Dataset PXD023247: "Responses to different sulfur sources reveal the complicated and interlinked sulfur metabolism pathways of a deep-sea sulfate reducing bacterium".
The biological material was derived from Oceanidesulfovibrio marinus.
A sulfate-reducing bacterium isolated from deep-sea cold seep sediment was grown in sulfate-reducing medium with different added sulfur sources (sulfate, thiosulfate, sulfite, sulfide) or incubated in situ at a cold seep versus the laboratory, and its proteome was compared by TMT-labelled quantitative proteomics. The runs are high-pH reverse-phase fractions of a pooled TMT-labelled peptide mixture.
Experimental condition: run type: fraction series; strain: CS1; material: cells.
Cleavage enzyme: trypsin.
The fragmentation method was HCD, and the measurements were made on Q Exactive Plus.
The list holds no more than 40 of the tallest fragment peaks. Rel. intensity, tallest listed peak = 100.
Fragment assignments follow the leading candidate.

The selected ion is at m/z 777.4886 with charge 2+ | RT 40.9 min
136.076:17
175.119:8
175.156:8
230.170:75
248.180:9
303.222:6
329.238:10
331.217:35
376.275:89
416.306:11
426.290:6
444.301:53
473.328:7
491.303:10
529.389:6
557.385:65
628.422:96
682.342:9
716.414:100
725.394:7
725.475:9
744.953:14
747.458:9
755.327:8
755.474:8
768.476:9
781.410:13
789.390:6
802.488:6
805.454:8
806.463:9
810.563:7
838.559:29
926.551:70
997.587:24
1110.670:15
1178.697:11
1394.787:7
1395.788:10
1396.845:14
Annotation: y1 +K[+229.1629] (376.275); y2 +D (491.303); y4 +PQ (716.414); y6 +PI (926.551); y7 +A (997.587); y8 +L (1110.670); b1 +[+229.1629]-T (331.217); b2 +I (444.301); b3 +L (557.385); b4 +A (628.422); b5 +P (725.475); b6 +I (838.559); b9 +PQD (1178.697); b2-H2O (426.290); a1 (303.222); a2 (416.306); a3 (529.389); a6 (810.563); p-H2O++ (768.476); tag ion (230.170)
Top candidate: [+229.1629]-TILAPIPQDK[+229.1629], very strong, 99%
PTMs: a TMT 6/10/11-plex tag on the N-terminus and a TMT 6/10/11-plex tag on K10
Molecular formula: C66[13C]8H126N14[15N]2O19
Theoretical neutral mass: 1552.9594 Da
Mass error: +2.1 ppm
Intensity explained: 80%
Cleavages seen: 8 of 9
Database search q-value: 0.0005
Measured neutral mass: 1552.963 Da
Residues the ladder does not order: P7-Q8